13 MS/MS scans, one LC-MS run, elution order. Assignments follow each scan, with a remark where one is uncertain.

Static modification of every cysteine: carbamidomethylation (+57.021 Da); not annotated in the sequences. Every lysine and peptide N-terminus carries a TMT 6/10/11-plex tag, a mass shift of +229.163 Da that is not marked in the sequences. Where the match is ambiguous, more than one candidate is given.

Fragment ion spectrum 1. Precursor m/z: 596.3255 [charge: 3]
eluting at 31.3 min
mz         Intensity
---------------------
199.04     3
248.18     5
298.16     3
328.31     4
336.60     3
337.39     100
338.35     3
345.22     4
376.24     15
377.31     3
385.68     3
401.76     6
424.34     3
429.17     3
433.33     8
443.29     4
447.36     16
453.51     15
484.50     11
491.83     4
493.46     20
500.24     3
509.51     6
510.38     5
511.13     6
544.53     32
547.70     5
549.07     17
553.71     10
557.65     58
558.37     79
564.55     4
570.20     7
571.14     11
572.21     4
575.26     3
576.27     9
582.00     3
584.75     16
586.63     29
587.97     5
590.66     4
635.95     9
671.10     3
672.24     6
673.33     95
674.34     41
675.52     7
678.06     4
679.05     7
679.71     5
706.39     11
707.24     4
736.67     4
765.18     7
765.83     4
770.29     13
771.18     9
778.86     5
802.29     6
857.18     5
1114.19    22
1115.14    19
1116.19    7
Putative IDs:
* AAATPESQEPQ(+0.98)AK, high
Elemental formula: C71[13C]8H129N17[15N]2O27
Precursor mass error: +1.8 ppm
Bond coverage: 8 of 12
Source protein: MARCKS-related protein (MARCKSL1, P49006)
Organism: Homo sapiens
Precursor neutral mass: 1785.955 Da
Annotation: 337.39 y4++; 376.24 y1; 377.31 y1 iso1; 385.68 b6++; 443.29 b3; 447.36 y2; 484.50 b8-H2O++; 493.46 b8++; 544.53 b4; 557.65 b9++; 576.27 y3; 673.33 y4; 674.34 y4 iso1; 706.39 b12++; 770.29 b6; 771.18 b6 iso1; 802.29 y5

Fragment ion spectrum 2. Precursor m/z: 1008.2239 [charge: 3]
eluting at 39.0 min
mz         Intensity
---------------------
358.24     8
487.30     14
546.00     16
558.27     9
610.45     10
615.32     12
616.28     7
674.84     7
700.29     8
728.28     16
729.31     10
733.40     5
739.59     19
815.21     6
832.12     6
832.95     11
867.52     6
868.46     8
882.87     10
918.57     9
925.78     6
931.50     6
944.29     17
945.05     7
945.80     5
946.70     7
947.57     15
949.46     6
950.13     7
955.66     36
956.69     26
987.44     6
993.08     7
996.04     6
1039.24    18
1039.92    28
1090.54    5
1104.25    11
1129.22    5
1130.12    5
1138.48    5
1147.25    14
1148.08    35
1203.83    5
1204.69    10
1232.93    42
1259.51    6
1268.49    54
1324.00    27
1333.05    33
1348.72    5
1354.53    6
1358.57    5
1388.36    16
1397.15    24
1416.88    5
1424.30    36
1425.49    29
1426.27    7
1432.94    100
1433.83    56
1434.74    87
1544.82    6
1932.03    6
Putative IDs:
* QEAGISEGQGTAGEEEEKKK with an M+1 precursor, high
Elemental formula: C117[13C]16H221N29[15N]4O45
Bond coverage: 15 of 19
Source protein: Density-regulated protein (DENR, O43583)
Organism: Homo sapiens
Precursor neutral mass: 3021.650 Da (M+1 peak)
Annotation: 487.30 b2; 546.00 y3++; 558.27 b3; 610.45 y4++; 615.32 b4; 674.84 y5++; 728.28 b5; 729.31 b5 iso1; 733.40 y2; 739.59 y6++; 815.21 b6; 832.95 y8++; 868.46 y9++; 882.87 b19+++ or y19-H2O+++; 918.57 y10++; 944.29 b7; 1039.92 y13++; 1090.54 y3; 1104.25 y14++; 1138.48 y15-H2O++; 1148.08 y15++; 1232.93 y17++; 1268.49 y18++; 1324.00 b19++ or y19-H2O++; 1333.05 y19++; 1348.72 y5; 1358.57 b12; 1544.82 b14; 1932.03 b17

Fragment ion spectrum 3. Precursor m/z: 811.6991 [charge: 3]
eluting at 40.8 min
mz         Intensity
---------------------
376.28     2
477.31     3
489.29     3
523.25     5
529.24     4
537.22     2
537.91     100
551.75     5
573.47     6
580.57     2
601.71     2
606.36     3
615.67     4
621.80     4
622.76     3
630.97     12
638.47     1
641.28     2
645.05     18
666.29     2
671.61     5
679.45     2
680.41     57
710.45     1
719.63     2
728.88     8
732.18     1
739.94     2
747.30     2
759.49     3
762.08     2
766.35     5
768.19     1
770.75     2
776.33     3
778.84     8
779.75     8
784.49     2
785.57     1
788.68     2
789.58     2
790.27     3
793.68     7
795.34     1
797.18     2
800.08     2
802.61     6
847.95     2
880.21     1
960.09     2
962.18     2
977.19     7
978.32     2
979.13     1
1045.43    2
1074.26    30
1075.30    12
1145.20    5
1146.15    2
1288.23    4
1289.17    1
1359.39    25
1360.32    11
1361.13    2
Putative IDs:
* NCHCEN(+0.98)GWAPPNCETK, fairly high
* N(+0.98)CHCENGWAPPNCETK, very low
Elemental formula: C95[13C]8H155N27[15N]2O33S3
Precursor mass error: +1.7 ppm
Bond coverage: 6 of 15
Source protein: Disintegrin and metalloproteinase domain-containing protein 9 (ADAM9, Q13443)
Organism: Homo sapiens
Precursor neutral mass: 2432.075 Da
Annotation, taking the likeliest candidate: 489.29 y6++; 523.25 b6++; 537.91 y7++; 551.75 b7++; 645.05 b8++; 666.29 y9++; 680.41 b9++; 728.88 b10++; 766.35 y4; 977.19 y6; 978.32 y6 iso1; 1074.26 y7; 1075.30 y7 iso1; 1145.20 y8; 1146.15 y8 iso1; 1288.23 b8; 1289.17 b8 iso1; 1359.39 b9; 1360.32 b9 iso1

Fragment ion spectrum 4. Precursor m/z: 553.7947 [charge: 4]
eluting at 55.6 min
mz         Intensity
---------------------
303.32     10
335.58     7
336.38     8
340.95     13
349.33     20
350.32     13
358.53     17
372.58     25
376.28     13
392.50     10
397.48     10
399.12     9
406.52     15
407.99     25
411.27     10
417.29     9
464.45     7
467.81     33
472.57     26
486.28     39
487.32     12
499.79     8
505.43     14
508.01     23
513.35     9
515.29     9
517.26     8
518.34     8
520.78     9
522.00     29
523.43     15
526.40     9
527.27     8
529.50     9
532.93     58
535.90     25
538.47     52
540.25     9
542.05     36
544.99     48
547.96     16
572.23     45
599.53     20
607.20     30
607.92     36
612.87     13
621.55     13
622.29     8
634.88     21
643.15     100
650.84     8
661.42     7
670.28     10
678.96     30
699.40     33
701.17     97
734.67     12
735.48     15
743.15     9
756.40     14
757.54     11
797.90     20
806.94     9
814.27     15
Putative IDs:
* FQTHAEAQAAINTLHSSR with an M+1 precursor, high
Elemental formula: C92[13C]4H152N29[15N]O30
Bond coverage: 9 of 17
Source protein: CUGBP Elav-like family member 3 (CELF3, Q5SZQ8)
Organism: Homo sapiens
Precursor neutral mass: 2211.150 Da (M+1 peak)
Annotation: 349.33 y3; 407.99 b5++ or y7++; 464.45 y8++; 472.57 b6++; 486.28 y4; 487.32 y4 iso1; 499.79 y9++; 505.43 b2; 508.01 b7++; 572.23 b8++; 599.53 y5 or y11++; 643.15 b10++; 699.40 y13++ or b11++; 806.94 b13++

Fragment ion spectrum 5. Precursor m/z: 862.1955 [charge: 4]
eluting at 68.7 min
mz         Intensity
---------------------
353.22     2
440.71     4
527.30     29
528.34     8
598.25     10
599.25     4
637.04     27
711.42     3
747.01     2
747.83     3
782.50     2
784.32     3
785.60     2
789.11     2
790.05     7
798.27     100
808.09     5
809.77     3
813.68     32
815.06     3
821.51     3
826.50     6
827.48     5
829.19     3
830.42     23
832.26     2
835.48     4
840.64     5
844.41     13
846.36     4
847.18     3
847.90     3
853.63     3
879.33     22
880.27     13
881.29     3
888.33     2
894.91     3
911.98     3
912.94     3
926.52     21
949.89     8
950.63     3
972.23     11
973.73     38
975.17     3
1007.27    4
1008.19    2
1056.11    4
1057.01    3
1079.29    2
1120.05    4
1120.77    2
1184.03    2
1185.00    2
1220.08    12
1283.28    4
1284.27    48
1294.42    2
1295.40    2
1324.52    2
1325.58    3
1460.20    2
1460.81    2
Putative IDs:
* YSEATEHPGAPPQPPPPQQQAQPALAPPSAR with an M+1 precursor, low
* YSEATEHPGAPPQPPPPQQQAQ(+0.98)PALAPPSAR, very low
* YSEATEHPGAPPQPPPPQQQ(+0.98)AQPALAPPSAR, very low
Source protein: Microtubule-associated protein 6 (MAP6, Q96JE9)
Organism: Homo sapiens
Precursor neutral mass: 3444.753 Da (M+1 peak)
Annotation, taking the likeliest candidate: 527.30 y5; 528.34 y5 iso1; 598.25 y6; 599.25 y6 iso1; 637.04 b10++; 711.42 y7; 782.50 y8; 798.27 b13++; 879.33 y9; 880.27 y9 iso1; 894.91 b15++; 1056.11 b18++; 1120.05 b19++; 1184.03 b20++; 1220.08 b21++

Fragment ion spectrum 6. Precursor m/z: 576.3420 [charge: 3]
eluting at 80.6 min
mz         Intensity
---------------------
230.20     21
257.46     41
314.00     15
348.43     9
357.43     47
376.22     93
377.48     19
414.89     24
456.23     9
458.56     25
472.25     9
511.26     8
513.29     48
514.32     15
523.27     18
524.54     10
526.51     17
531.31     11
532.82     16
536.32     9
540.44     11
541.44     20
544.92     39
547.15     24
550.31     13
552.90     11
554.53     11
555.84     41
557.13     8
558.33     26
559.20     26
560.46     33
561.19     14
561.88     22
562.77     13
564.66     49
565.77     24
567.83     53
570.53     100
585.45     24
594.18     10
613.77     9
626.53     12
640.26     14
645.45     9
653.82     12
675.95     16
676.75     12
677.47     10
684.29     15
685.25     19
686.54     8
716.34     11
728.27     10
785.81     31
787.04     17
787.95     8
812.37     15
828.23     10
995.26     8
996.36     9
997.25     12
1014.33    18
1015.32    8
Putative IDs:
* LIEVQSN(+0.98)SLHK, high
Elemental formula: C71[13C]8H133N17[15N]2O23
Precursor mass error: +0.6 ppm
Bond coverage: 8 of 10
Source protein: Endoplasmic reticulum metallopeptidase 1 (ERMP1, Q7Z2K6)
Organism: Homo sapiens
Precursor neutral mass: 1726.004 Da
Annotation: 257.46 y2++; 357.43 y4++; 376.22 y1; 414.89 y5++; 456.23 b2; 458.56 y6++; 513.29 y2; 514.32 y2 iso1; 570.53 parent-H2O+++; 585.45 b3; 626.53 y3; 812.37 b5

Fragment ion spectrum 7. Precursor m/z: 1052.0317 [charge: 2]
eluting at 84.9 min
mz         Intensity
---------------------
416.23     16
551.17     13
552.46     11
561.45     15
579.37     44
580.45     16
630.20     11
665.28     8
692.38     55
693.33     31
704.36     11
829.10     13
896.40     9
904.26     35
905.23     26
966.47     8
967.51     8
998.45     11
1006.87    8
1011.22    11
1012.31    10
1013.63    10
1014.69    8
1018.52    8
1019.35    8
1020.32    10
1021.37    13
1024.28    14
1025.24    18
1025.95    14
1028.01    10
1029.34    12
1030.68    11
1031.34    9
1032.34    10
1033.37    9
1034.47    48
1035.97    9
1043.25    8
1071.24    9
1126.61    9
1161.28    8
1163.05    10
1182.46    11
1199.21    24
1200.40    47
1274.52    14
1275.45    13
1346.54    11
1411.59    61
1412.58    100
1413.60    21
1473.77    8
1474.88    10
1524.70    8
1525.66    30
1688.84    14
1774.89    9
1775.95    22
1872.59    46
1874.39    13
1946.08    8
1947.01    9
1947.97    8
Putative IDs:
* VSYIPDEQIAQGPEN(+0.98)GR, medium
Precursor neutral mass: 2102.049 Da
Annotation: 416.23 b2; 551.17 a3; 561.45 b3-H2O; 579.37 b3; 580.45 b3 iso1; 630.20 y6; 692.38 b4; 693.33 b4 iso1; 829.10 y8; 904.26 b6; 905.23 b6 iso1; 1043.25 parent-H2O++; 1182.46 y11-NH3; 1274.52 b9; 1275.45 b9 iso1; 1411.59 y13; 1473.77 b11; 1474.88 b11 iso1; 1524.70 y14; 1774.89 y16

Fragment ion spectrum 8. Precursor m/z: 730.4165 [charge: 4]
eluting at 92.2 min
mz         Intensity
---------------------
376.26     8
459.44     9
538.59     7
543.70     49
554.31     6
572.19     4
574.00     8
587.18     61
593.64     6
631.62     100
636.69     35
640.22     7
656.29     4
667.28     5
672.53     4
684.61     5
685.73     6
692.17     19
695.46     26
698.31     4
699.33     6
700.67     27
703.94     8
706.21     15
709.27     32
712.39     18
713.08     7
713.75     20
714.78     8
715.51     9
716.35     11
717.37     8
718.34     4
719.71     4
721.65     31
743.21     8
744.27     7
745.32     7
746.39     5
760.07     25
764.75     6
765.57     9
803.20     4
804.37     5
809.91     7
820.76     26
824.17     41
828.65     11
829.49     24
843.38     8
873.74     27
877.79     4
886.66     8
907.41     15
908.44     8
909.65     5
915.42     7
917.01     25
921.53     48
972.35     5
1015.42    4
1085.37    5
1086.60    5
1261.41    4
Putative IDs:
* TRELQSMADQEQVSPAAIKK with an M+1 precursor, high
Elemental formula: C117[13C]12H220N31[15N]3O39S
Bond coverage: 8 of 19
Source protein: Pyrroline-5-carboxylate reductase 1, mitochondrial (PYCR1, P32322)
Organism: Homo sapiens
Precursor neutral mass: 2917.637 Da (M+1 peak)
Annotation: 376.26 y1; 459.44 y4++ or a2; 543.70 y6++; 574.00 b8++; 587.18 y7++; 631.62 b9++; 636.69 y8++; 695.46 b10++; 700.67 y9++; 712.39 b4-NH3; 715.51 y2-H2O; 760.07 b11++; 824.17 b12++; 828.65 y3-H2O; 873.74 b13++; 886.66 y12++; 917.01 b14++

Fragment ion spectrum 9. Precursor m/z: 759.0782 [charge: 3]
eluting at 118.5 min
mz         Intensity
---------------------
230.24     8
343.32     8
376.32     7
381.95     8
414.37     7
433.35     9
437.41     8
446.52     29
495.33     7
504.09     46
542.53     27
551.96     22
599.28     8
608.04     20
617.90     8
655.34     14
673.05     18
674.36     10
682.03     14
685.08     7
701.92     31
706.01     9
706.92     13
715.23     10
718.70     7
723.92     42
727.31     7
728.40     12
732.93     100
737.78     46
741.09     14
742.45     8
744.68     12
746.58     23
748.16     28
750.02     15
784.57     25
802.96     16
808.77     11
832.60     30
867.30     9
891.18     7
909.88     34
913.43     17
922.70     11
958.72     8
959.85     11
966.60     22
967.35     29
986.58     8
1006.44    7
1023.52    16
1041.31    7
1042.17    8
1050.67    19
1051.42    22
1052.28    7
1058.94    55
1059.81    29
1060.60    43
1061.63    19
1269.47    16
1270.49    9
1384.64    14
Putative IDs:
* IAQLEEQLDN(+0.98)ETKER, high
Elemental formula: C91[13C]8H165N23[15N]2O35
Precursor mass error: +0.8 ppm
Bond coverage: 12 of 14
Source protein: Myosin-9 (MYH9, P35579)
Organism: Homo sapiens
Precursor neutral mass: 2274.213 Da
Annotation: 343.32 b1; 381.95 y4++; 414.37 b2; 446.52 y5++; 504.09 y6++; 542.53 b3; 617.90 y8++; 655.34 b4; 673.05 y9-H2O++; 682.03 y9++; 746.58 y10++; 784.57 b5; 913.43 b6; 922.70 y13-H2O++; 967.35 y14++; 986.58 b13++; 1006.44 y6; 1042.17 b14-H2O++; 1051.42 b14++; 1384.64 b10

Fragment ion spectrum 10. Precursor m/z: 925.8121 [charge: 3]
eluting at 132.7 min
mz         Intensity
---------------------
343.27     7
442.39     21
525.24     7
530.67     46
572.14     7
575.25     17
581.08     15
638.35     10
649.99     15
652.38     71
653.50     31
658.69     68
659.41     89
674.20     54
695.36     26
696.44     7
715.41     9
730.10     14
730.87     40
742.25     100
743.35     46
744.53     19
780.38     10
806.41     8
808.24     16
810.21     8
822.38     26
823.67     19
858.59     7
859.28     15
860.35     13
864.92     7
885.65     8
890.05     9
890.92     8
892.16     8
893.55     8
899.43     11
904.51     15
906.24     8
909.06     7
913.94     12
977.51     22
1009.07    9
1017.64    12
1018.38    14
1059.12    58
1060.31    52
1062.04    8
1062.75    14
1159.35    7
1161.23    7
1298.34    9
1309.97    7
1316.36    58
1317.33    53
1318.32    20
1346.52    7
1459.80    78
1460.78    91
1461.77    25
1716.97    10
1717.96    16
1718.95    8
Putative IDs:
* IVPLP(+15.99)GPP(+15.99)GAEGLP(+15.99)GSP(+15.99)GFP(+15.99)GPQGDR, very low
Precursor neutral mass: 2774.414 Da
Annotation: 343.27 b1; 442.39 b2; 530.67 y10++; 572.14 y5; 649.99 y13-H2O++; 652.38 b4; 653.50 b4 iso1; 658.69 y13++; 715.41 y14++; 730.87 b13++; 742.25 y7; 743.35 y7 iso1; 806.41 b15-H2O++; 808.24 y16++; 822.38 b6; 859.28 b16++; 977.51 y20++; 1017.64 b19++; 1059.12 y10; 1062.75 y22++; 1316.36 y13; 1317.33 y13 iso1; 1346.52 b12; 1459.80 b13; 1716.97 b16

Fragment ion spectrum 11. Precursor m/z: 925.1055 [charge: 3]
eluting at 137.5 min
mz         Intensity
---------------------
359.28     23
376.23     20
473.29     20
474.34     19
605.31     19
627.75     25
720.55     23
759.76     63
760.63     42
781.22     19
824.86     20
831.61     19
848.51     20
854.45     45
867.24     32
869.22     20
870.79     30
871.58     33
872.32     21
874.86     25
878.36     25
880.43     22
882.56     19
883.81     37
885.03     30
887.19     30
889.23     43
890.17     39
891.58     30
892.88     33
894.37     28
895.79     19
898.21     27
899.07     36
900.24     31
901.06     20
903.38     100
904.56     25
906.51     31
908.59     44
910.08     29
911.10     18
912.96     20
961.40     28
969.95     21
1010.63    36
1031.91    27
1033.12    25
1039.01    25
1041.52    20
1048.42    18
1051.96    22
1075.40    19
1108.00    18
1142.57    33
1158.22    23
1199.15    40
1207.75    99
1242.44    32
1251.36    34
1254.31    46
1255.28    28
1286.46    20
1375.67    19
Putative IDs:
* DHIWSQEEPQNM(+15.99)GPWSFVSPR with an M+1 precursor, medium
* DHIWSQEEPQNMGP(+15.99)WSFVSPR with an M+1 precursor, very low
* DHIWSQEEP(+15.99)QNMGPWSFVSPR with an M+1 precursor, very low
* DHIWSQEEPQN(+0.98)M(+15.99)GPWSFVSPR, very low
Source protein: 2-oxoadipate dehydrogenase complex component E1 (DHTKD1, Q96HY7)
Organism: Homo sapiens
Precursor neutral mass: 2772.295 Da (M+1 peak)
Annotation, taking the likeliest candidate: 359.28 y3; 605.31 y5; 627.75 b8++; 759.76 y13++; 781.22 b4; 824.86 y14++; 870.79 b12++; 878.36 y7; 889.23 y15++; 1158.22 b17++; 1207.75 b18++; 1251.36 b19++

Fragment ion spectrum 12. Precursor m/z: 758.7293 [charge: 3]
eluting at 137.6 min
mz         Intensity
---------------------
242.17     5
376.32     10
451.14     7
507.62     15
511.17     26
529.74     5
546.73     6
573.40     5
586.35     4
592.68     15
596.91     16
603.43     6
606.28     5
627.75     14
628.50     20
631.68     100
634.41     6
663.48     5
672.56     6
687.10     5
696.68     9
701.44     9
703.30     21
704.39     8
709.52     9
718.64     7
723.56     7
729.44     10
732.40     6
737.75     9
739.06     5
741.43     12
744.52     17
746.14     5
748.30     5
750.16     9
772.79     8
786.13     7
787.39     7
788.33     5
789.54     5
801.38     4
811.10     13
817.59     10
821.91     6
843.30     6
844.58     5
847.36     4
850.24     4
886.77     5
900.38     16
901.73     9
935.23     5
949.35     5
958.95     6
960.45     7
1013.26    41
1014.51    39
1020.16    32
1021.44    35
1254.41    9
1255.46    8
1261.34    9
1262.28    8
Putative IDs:
* VGVSGDVGLP(+15.99)GAP(+15.99)GFP(+15.99)GVAGMR, very low
* VGVSGDVGLP(+15.99)GAP(+15.99)GFPGVAGM(+15.99)R, very low
Precursor neutral mass: 2273.166 Da
Annotation, taking the likeliest candidate: 592.68 b11++; 627.75 b12++; 631.68 y13++; 703.30 y7; 704.39 y7 iso1; 786.13 b15++; 850.24 y8; 900.38 b8; 1013.26 b9; 1020.16 y10; 1254.41 b12; 1255.46 b12 iso1; 1261.34 y13; 1262.28 y13 iso1

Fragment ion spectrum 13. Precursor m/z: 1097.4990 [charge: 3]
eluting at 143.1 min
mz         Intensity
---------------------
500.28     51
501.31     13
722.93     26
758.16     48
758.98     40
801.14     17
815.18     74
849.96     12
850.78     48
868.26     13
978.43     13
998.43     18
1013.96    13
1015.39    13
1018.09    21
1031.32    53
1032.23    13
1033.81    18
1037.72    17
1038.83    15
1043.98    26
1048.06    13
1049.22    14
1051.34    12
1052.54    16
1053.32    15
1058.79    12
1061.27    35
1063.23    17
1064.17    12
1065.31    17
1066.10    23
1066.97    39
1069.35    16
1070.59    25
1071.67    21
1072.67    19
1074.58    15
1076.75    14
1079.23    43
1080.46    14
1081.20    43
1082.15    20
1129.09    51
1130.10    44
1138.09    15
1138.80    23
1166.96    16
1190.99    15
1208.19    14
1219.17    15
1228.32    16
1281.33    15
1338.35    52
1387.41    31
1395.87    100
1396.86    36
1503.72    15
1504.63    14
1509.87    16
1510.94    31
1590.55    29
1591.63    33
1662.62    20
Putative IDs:
* THPDLMQNYDALASCDVNGN(+0.98)DLDPMPR with an M+1 precursor, medium
* THPDLMQNYDALASCDVN(+0.98)GNDLDPMPR with an M+1 precursor, very low
Precursor neutral mass: 3289.475 Da (M+1 peak)
Annotation, taking the likeliest candidate: 500.28 y4; 501.31 y4 iso1; 722.93 b10++; 758.16 b11++; 815.18 b12++; 850.78 b13++; 998.43 y9-NH3; 1015.39 y9; 1031.32 b16++; 1052.54 b7; 1081.20 b17++; 1129.09 b18-H2O++ or y10; 1138.09 b18++; 1166.96 b19++; 1228.32 y11; 1338.35 b22++; 1395.87 b23++; 1503.72 y13; 1504.63 y13 iso1; 1509.87 b25++; 1590.55 y14; 1591.63 y14 iso1

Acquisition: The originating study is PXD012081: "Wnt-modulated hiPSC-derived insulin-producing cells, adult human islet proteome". The sample was sourced from Homo sapiens. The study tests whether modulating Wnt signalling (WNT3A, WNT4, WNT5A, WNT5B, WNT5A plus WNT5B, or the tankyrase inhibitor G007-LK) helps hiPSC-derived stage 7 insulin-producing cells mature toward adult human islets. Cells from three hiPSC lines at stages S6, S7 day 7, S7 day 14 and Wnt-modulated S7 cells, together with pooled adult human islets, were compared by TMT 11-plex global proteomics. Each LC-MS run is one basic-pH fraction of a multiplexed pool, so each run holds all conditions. The sample: run type: fraction series; material: hiPSC-derived pancreatic endocrine cells and adult pancreatic islets (mixed in TMT pool); extract: basic pH reversed-phase peptide fraction. The peptides result from digestion with trypsin. Precursors were fragmented using CID; instrument: Orbitrap Fusion. Expect fragment mass errors of up to 0.5 m/z.